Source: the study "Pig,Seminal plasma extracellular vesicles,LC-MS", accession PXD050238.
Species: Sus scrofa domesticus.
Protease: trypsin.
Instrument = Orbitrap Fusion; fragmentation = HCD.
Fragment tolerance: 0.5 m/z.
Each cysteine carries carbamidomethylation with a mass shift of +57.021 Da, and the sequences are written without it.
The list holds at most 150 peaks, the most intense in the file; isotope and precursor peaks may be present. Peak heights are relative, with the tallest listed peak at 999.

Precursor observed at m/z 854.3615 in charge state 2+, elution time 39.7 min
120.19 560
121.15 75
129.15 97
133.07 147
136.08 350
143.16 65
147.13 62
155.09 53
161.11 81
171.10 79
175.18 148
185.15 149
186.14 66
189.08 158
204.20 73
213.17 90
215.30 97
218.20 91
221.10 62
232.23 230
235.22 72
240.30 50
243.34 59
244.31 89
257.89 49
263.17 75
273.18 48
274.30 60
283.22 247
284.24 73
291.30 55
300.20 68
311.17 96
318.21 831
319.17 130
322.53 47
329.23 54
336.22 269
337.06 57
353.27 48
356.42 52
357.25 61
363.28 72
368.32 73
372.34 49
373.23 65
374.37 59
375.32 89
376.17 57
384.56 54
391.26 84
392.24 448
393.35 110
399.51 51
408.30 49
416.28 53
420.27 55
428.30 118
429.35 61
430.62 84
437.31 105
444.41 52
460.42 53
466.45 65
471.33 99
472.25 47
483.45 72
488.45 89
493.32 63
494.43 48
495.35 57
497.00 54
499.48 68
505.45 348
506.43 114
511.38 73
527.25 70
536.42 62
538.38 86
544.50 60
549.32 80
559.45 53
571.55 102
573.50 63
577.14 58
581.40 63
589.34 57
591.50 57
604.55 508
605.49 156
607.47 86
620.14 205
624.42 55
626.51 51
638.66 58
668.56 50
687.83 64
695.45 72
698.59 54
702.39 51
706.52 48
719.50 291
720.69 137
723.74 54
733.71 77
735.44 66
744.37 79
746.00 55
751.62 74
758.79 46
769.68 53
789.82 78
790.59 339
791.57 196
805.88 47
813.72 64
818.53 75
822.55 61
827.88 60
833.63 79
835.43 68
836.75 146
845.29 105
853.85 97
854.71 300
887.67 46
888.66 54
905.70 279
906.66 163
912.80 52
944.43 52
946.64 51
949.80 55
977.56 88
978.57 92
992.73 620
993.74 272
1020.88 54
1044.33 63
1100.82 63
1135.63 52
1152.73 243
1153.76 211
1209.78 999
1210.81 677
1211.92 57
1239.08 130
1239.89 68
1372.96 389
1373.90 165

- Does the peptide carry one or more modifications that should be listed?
  Nope.

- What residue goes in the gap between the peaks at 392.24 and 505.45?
  The difference is 113.21, which corresponds to leucine or isoleucine (L/I), residue mass 113.08.

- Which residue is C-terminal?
  R, that is, arginine.

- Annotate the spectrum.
  175.18: y1 +R, 232.23: y2 +G, 392.24: y3 +C, 505.45: y4 +L, 604.55: y5 +V, 719.50: y6 +D, 790.59: y7 +A, 905.70: y8 +D, 992.73: y9 +S, 1152.73: y10 +C, 1209.78: y11 +G, 1372.96: y12 +Y, 189.08: b2 +TS, 336.22: b3 +F, 499.48: b4 +Y, 215.30: y2-NH3, 375.32: y3-NH3, 887.67: y8-H2O, 1135.63: y10-NH3, 318.21: b3-H2O, 538.38: b5-H2O, 698.59: b6-H2O, 161.11: a2, 471.33: a4, 120.19: Imm-F, 136.08: Imm-Y, 393.35: y3 isotope, 506.43: y4 isotope, 605.49: y5 isotope, 720.69: y6 isotope, 791.57: y7 isotope, 906.66: y8 isotope, 993.74: y9 isotope, 1153.76: y10 isotope, 1210.81: y11 isotope, 1373.90: y12 isotope

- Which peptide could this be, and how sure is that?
  TSFYGCSDADVLCGR (confidence 0.99)